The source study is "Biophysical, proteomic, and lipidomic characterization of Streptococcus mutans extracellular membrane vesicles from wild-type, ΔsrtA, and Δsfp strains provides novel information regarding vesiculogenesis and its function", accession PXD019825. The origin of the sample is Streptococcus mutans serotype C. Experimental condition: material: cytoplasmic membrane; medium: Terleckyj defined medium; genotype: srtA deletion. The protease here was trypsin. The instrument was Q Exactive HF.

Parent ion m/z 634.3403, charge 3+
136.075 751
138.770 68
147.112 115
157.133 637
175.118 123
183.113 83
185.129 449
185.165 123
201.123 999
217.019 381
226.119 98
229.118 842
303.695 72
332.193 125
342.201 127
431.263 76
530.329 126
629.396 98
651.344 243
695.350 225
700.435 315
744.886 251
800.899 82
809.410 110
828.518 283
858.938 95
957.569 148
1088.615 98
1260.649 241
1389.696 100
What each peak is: 175.118 = y1 +R, 530.329 = y4 +ELL, 629.396 = y5 +V, 700.435 = y6 +A, 828.518 = y7 +K, 957.569 = y8 +E, 1088.615 = y9 +M, 1260.649 = y11 +GD, 1389.696 = y12 +E, 695.350 = y12++, 744.886 = y13++ +V, 809.410 = y14++ +E, 858.938 = y15++ +V, 185.129 = b2 +AL, 342.201 = y6-NH3++, 800.899 = y14-NH3++, 157.133 = a2, 201.123 = int(VE-CO), 229.118 = int(VE)
Proposed peptides:
  ALVEVEGDMEKAVELLR (confidence 99%)
Calculated mass: 1899.9976 Da; Intensity explained: 71%; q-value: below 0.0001; Organism: Streptococcus mutans; Precursor neutral mass: 1899.999 Da